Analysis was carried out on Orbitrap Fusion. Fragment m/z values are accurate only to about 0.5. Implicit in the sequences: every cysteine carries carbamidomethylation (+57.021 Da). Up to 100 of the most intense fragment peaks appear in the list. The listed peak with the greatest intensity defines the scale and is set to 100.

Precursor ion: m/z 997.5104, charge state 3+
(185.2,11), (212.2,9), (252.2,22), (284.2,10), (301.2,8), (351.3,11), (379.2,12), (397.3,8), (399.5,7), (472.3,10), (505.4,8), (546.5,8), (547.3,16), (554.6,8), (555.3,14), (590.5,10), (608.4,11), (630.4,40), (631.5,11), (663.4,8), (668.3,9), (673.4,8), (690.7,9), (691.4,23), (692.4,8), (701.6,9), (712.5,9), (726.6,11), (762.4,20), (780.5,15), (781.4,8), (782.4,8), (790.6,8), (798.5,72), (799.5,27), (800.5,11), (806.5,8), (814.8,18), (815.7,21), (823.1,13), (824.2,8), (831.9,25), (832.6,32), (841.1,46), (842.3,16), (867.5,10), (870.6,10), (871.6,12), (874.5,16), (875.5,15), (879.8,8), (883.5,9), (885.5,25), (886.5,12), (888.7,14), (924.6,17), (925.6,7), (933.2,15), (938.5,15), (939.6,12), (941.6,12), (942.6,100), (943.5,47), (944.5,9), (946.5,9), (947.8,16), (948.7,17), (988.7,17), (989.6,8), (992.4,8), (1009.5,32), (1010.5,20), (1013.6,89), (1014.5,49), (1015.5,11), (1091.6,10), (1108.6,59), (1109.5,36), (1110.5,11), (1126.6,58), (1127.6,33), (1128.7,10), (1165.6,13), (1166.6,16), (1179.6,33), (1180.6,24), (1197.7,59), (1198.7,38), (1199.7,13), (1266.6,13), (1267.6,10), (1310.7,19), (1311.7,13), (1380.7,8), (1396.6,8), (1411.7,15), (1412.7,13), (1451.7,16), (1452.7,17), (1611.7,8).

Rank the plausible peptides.
K[Label:13C(6)15N(2)]VDEGAGDSAAVASGGAQTLALAGSPAPSGHPK[Label:13C(6)15N(2)]
Est. probability: 99%

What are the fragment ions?
942.6 -> y10, 1013.6 -> y11, 798.5 -> y8, 1108.6 -> b12, 1197.7 -> y13, 1126.6 -> y12, 1014.5 -> y11 iso1, 943.5 -> y10 iso1, 841.1 -> b19^2, 630.4 -> y6, 1198.7 -> y13 iso1, 1109.5 -> b12 iso1, 1179.6 -> b13, 1127.6 -> y12 iso1, 1009.5 -> b11, 799.5 -> y8 iso1, 885.5 -> y9, 1180.6 -> b13 iso1, 252.2 -> y2, 762.4 -> b8-H2O, 1010.5 -> b11 iso1, 1310.7 -> y14, 1452.7 -> b17 iso1, 1451.7 -> b17, 780.5 -> b8 or y8-H2O, 938.5 -> b10, 933.2 -> b21^2 or y21-H2O^2, 1411.7 -> y15, 888.7 -> b20-H2O^2, 1266.6 -> b14, 1311.7 -> y14 iso1, 1412.7 -> y15 iso1, 886.5 -> y9 iso1, 608.4 -> b6, 631.5 -> y6 iso1, 351.3 -> b3, 726.6 -> b17^2, 1091.6 -> b12-NH3, 1267.6 -> b14 iso1, 867.5 -> b9, 790.6 -> b18^2, 1380.7 -> b16, 505.4 -> b11^2